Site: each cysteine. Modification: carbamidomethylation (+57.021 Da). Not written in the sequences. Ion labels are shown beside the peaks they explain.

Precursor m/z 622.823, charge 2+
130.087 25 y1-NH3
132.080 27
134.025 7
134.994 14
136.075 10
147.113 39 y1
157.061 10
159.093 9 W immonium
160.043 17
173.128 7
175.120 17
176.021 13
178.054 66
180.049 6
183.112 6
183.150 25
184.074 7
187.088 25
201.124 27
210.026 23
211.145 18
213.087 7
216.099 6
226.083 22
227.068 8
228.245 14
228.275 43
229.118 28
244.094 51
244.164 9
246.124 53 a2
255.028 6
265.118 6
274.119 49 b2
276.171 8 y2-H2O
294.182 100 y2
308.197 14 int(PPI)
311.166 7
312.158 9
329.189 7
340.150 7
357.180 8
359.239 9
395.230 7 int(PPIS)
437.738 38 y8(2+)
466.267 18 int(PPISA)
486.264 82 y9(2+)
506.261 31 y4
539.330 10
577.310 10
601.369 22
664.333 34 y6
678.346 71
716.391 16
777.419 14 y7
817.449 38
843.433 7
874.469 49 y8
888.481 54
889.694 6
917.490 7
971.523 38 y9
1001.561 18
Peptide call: SWPPISAPDFK
How sure: 0.99
Modified residues: none
Molecular formula: C60H85N13O16
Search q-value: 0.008
Observed mass: 1243.631 Da
Residues whose order the peaks leave open: S1-W2, S6-A7, P8-D9

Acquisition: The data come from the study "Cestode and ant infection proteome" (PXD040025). The biological material was derived from Temnothorax nylanderi. The proteins had been digested by trypsin. Instrument: Q Exactive HF, HCD.